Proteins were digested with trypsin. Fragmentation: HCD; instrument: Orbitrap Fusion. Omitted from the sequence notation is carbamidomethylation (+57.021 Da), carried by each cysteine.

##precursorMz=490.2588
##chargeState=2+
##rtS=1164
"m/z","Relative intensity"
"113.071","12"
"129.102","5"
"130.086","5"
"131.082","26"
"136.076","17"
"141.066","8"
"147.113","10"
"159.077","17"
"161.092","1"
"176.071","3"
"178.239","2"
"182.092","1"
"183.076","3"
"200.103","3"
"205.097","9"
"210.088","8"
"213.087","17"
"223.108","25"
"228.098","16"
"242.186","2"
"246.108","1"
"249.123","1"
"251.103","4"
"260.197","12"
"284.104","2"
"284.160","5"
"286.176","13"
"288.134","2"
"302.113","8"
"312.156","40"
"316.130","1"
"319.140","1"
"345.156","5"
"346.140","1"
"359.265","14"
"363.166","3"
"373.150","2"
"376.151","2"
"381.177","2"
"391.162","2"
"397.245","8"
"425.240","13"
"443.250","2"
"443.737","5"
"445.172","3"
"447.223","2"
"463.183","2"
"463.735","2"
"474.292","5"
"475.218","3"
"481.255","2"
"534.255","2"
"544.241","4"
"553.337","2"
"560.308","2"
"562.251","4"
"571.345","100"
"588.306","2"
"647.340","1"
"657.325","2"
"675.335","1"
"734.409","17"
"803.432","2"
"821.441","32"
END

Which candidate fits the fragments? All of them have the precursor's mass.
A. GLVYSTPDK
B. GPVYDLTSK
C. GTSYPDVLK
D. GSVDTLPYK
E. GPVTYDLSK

Candidate C, GTSYPDVLK.

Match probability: 99%
Assigned peaks: 129.102 [y1-H2O]; 130.086 [y1-NH3]; 131.082 [a2]; 136.076 [imm. Y]; 141.066 [b2-H2O]; 147.113 [y1]; 159.077 [b2]; 213.087 [int. PD]; 223.108 [int. SY-CO]; 228.098 [b3-H2O]; 242.186 [y2-H2O]; 246.108 [b3]; 251.103 [int. SY]; 260.197 [y2]; 286.176 [y5(2+)]; 312.156 [int. PDV]; 359.265 [y3]; 376.151 [int. YPD]; 391.162 [b4-H2O]; 425.240 [int. PDVL]; 463.183 [int. SYPD]; 474.292 [y4]; 475.218 [int. YPDV]; 481.255 [precursor-H2O(2+)]; 553.337 [y5-H2O]; 571.345 [y5]; 734.409 [y6]; 803.432 [y7-H2O]; 821.441 [y7]